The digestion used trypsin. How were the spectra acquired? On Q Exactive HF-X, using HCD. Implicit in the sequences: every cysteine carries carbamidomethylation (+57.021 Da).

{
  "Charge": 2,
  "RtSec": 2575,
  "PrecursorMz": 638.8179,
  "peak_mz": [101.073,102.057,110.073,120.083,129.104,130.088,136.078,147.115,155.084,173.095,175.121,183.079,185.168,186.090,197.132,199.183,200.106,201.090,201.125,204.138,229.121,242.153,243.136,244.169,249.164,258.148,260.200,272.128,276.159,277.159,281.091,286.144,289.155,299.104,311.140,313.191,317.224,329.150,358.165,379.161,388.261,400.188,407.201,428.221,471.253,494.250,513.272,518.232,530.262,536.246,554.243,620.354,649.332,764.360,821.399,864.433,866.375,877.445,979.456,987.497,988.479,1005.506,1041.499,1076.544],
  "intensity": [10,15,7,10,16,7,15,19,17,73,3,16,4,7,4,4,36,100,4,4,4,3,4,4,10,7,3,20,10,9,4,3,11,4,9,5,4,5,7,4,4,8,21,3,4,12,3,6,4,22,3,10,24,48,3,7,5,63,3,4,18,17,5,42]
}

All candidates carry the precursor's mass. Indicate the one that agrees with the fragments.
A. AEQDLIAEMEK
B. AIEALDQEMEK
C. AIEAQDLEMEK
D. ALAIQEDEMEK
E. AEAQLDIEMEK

E, i.e. AEAQLDIEMEK. Compare the matched b and y ions: 7 for A, 4 for B, 7 for C, 4 for D and 13 for E.

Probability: 0.99
Peak identities:
* 101.07 = immonium Q
* 102.06 = immonium E
* 129.10 = y1-H2O
* 130.09 = y1-NH3
* 147.12 = y1
* 173.10 = a2
* 183.08 = b2-H2O
* 200.11 = internal-AQ
* 201.09 = b2
* 201.13 = internal-LD-CO
* 229.12 = internal-LD
* 242.15 = internal-QL
* 243.14 = internal-IE
* 258.15 = y2-H2O
* 272.13 = b3
* 276.16 = y2
* 311.14 = internal-EAQ-H2O
* 313.19 = internal-AQL
* 329.15 = internal-EAQ
* 358.17 = internal-DIE
* 400.19 = b4
* 407.20 = y3
* 428.22 = internal-AQLD
* 471.25 = internal-LDIE
* 494.25 = y8-H2O++
* 513.27 = b5
* 518.23 = y4-H2O
* 530.26 = y9-NH3++
* 536.25 = y4
* 649.33 = y5
* 764.36 = y6
* 877.45 = y7
* 987.50 = y8-H2O
* 988.48 = y8-NH3
* 1005.51 = y8
* 1076.54 = y9